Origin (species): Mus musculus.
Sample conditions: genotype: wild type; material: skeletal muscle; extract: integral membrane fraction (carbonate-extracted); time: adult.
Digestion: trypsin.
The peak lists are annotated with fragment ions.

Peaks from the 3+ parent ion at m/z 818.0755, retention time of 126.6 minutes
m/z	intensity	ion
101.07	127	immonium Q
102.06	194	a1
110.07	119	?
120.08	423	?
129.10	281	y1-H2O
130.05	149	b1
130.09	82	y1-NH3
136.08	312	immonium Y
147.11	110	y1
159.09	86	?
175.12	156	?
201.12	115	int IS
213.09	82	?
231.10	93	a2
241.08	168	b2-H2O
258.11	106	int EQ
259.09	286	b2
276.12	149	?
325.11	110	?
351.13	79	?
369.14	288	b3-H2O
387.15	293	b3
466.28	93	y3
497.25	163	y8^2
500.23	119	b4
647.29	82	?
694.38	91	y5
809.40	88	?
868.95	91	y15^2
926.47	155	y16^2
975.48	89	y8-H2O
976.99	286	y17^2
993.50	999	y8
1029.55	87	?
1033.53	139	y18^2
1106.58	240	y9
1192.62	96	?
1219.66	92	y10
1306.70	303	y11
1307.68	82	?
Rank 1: [Formyl]-TEQLTDSTEISLLPSDIDRYK, 75% / T[Formyl]EQLTDSTEISLLPSDIDRYK, 10% / another sequence or form, 15%
The site of the modification is ambiguous.
From protein: Glycerol-3-phosphate dehydrogenase, mitochondrial (Gpd2, Q64521)